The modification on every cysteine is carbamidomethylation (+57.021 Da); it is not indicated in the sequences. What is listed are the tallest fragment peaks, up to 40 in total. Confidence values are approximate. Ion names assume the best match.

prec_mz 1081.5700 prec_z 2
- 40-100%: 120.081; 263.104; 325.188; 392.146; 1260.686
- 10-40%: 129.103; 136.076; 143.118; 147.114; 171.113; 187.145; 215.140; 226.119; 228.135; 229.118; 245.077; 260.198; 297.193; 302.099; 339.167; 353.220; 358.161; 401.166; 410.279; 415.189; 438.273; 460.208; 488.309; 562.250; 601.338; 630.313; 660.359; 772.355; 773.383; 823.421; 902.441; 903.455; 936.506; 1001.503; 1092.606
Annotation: nothing assigned
First choice: no confident match
Precursor neutral mass: 2161.125 Da

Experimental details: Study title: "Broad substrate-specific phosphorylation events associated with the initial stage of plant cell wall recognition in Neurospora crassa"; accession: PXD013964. The sample was sourced from Neurospora crassa. Digestion was done with trypsin. The experiment used Q Exactive as its mass spectrometer.